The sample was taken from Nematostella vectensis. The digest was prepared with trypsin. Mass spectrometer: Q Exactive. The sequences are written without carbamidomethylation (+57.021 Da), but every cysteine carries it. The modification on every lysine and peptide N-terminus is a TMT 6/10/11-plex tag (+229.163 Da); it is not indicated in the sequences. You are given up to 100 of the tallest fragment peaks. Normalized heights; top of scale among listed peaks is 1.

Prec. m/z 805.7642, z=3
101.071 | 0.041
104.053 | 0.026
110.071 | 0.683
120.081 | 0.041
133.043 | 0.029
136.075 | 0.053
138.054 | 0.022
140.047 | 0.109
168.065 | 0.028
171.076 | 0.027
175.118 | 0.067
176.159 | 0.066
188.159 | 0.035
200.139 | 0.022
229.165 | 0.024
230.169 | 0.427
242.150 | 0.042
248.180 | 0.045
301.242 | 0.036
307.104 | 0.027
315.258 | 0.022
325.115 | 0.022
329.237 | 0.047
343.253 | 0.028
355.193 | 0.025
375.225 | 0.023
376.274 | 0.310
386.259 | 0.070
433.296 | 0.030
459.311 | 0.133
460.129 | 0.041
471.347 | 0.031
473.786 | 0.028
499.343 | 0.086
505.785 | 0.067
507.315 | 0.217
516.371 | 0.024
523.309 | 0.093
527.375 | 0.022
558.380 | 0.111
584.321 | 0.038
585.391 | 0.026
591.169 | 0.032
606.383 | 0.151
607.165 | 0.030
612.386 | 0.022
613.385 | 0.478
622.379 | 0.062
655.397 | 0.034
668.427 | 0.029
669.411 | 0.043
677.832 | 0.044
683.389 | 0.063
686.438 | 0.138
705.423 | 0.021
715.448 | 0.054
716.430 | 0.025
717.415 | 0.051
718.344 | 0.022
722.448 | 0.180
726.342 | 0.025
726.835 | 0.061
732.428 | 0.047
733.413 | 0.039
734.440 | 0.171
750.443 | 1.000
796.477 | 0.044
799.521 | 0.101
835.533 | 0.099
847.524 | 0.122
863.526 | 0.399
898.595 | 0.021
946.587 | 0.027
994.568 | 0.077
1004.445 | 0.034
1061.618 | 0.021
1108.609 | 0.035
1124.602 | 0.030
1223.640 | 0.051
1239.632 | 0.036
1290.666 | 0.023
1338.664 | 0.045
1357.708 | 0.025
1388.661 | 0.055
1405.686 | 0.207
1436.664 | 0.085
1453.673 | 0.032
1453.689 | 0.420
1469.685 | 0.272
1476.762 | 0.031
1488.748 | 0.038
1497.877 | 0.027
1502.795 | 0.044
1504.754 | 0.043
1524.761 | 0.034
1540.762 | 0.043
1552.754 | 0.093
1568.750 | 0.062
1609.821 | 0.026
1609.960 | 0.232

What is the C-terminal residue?
K = lysine.

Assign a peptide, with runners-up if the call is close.
1. VGINHIM(+15.99)NDDDVIQVMK (confidence 99%)

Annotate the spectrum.
376.274 -> y1+, 507.315 -> y2+, 606.383 -> y3+, 734.440 -> y4+, 847.524 -> y5+, 946.587 -> y6+, 1061.618 -> y7+, 1552.754 -> y11+, 329.237 -> b1+, 386.259 -> b2+, 499.343 -> b3+, 613.385 -> b4+, 750.443 -> b5+, 863.526 -> b6+, 505.785 -> b7++, 1124.602 -> b8+, 1239.632 -> b9+, 677.832 -> b10++, 1469.685 -> b11+, 1568.750 -> b12+, 716.430 -> y4-H2O+, 717.415 -> y4-NH3+, 1488.748 -> y11-CH4SO+, 732.428 -> b5-H2O+, 733.413 -> b5-NH3+, 1290.666 -> b10-CH4SO+, 1405.686 -> b11-CH4SO+, 726.342 -> b11-H2O++, 726.835 -> b11-NH3++, 1504.754 -> b12-CH4SO+, 301.242 -> a1+, 471.347 -> a3+, 585.391 -> a4+, 722.448 -> a5+, 835.533 -> a6+, 1540.762 -> a12+, 242.150 -> int IQ, 460.129 -> int NDDD, 101.071 -> imm Q, 104.053 -> imm M, 110.071 -> imm H, 230.169 -> tag ion

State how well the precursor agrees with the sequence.
Taking 805.7641 as the calculated m/z, the error equals +0.2 ppm.

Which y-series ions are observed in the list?
y1, y2, y3, y4, y5, y6, y7 and y11.